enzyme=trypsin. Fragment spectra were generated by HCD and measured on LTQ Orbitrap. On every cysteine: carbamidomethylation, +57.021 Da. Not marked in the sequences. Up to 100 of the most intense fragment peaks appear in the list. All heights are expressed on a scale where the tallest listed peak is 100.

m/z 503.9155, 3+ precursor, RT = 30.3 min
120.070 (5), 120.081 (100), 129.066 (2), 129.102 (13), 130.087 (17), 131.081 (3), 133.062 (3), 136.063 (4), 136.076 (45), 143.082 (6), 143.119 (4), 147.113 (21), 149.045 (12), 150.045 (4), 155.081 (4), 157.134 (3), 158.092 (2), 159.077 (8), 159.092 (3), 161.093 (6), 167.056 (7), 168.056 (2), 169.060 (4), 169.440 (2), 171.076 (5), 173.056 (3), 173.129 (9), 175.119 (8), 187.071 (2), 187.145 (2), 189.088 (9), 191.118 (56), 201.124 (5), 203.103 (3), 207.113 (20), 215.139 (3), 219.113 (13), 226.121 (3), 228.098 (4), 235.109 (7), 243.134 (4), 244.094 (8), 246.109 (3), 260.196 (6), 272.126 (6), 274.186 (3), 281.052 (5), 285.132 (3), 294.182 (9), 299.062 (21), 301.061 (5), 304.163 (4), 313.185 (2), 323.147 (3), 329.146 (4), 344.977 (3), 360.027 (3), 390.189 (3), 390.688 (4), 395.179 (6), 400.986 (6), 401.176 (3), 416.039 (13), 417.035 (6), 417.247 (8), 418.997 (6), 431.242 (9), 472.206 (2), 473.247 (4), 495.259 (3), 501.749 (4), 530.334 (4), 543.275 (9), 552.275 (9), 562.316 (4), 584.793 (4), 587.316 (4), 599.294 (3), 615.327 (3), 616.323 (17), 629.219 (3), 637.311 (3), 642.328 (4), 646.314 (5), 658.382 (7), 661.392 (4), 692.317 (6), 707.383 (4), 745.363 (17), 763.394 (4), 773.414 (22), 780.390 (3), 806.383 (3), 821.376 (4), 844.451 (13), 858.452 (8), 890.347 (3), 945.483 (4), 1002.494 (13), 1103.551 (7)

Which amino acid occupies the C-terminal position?
Lysine (K)

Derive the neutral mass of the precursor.
1508.725 Da, which is the difference m/z − 1.00728 multiplied by 3.

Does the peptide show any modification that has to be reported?
Nope.

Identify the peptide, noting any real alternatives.
AFSTTGSLEGQHFK
P(correct): 99%

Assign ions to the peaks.
immonium F = 120.08; y_1-H2O = 129.10; y_1-NH3 = 130.09; TG-CO internal = 131.08; y_1 = 147.11; TG internal = 159.08; ST-CO internal = 161.09; EG-H2O internal = 169.06; ST-H2O internal = 171.08; SL-CO internal = 173.13; EG internal = 187.07; ST internal = 189.09; a_2 = 191.12; SL internal = 201.12; TT internal = 203.10; FS-CO internal = 207.11; LE-CO internal = 215.14; b_2 = 219.11; TGS-H2O internal = 228.10; FS internal = 235.11; LE internal = 243.13; TGS internal = 246.11; y_2 = 294.18; GQH internal = 323.15; y_3 = 431.24; y_8^2 = 473.25; y_9^2 = 501.75; y_10-H2O^2 = 543.28; y_10^2 = 552.28; y_5-NH3 = 599.29; y_5 = 616.32; y_12-H2O^2 = 637.31; y_12^2 = 646.31; y_6 = 745.36; y_7 = 858.45; y_8 = 945.48; y_9 = 1002.49; y_10 = 1103.55

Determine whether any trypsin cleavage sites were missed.
Count: 0.